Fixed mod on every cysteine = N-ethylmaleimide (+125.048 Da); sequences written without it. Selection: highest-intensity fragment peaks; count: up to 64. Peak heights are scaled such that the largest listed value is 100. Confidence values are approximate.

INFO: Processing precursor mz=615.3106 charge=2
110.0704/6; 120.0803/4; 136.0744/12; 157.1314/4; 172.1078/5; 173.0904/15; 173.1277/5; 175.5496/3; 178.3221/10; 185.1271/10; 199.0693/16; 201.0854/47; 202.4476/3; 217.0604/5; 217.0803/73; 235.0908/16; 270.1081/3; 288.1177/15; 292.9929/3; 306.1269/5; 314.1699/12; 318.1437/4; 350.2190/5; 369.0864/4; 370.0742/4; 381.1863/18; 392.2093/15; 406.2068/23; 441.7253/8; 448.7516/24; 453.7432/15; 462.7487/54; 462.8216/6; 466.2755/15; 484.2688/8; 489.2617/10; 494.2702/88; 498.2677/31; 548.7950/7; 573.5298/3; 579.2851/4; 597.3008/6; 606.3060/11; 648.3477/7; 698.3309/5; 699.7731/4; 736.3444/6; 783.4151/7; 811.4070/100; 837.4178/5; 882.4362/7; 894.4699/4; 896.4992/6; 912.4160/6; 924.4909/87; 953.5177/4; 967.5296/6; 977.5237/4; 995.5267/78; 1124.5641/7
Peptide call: TAAHLPGYLAES [very high, 99%]
PTMs: none
Formula: C55H84N14O18
Bonds covered: 8 of 11
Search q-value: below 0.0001
Protein: Proteophosphoglycan ppg4 (FGENESH: predicted gene_12.35, A0A0K3CK00)
Position in protein: 147-158
Precursor neutral mass: 1228.607 Da
Cleavage: one end was not made by the enzyme
Stretches of unproven order: T1-A2, A3-H4, P6-G7
Fragment ions: {"imm H": 110.0704, "imm Y": 136.0744, "internal LA-CO": 157.1314, "b2": 173.0904, "internal LA": 185.1271, "internal AE": 201.0854, "y2-H2O": 217.0803, "y2": 235.0908, "y3-H2O": 288.1177, "y3": 306.1269, "internal LAE": 314.1699, "internal PGY": 318.1437, "b4": 381.1863, "b8(2+)": 406.2068, "b9-H2O(2+)": 453.7432, "b9(2+)": 462.7487, "a5": 466.2755, "b10-H2O(2+)": 489.2617, "b5": 494.2702, "b10(2+)": 498.2677, "parent-H2O(2+)": 606.3060, "b7": 648.3477, "y7": 736.3444, "a8": 783.4151, "b8": 811.4070, "a9": 896.4992, "b9": 924.4909, "a10": 967.5296, "b10-H2O": 977.5237, "b10": 995.5267, "b11": 1124.5641}

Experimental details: The study's record names Yarrowia lipolytica and Rhodotorula toruloides. Recorded for this sample: strain: IFO0880; material: cells; method: label-free data-dependent acquisition, Orbitrap Fusion Lumos. The digestion used trypsin. Precursors were fragmented using HCD.